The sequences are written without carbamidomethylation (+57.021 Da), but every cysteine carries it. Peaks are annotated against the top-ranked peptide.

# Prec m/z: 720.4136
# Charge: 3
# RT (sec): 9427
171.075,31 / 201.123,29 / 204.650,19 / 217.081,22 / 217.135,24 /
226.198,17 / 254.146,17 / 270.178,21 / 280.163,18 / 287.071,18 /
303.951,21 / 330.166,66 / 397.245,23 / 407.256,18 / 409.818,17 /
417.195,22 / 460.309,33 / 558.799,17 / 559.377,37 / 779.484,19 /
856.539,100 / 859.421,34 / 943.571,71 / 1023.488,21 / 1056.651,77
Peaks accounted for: 460.309 [y4]; 559.377 [y5]; 856.539 [y8]; 943.571 [y9]; 1056.651 [y10]; 217.081 [b2]; 330.166 [b3]; 859.421 [b8]; 201.123 [int LS]; 417.195 [int SSLE]
Rank 1: TDLLSSLEMILSPTVVSILK, 90%
Mods: none | Elemental formula: C97H171N21O31S | Explained intensity: 62% | Backbone bonds with an ion: 8 of 19 | Protein match: Kinesin-like protein KIF11 (KIF11, P52732) | Protein positions: 630-649 | Species: Homo sapiens | Neutral mass: 2158.219 Da | Residues whose order the peaks leave open: T1-D2, L4-E8, M9-I10, P13-V15, S17-K20

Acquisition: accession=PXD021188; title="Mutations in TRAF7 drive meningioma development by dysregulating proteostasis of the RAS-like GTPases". The sample is from Homo sapiens. Experimental condition: material: primary meningeal cells; extract: tryptic digest, total proteome. enzyme=trypsin. What were the spectra measured on? Q Exactive HF.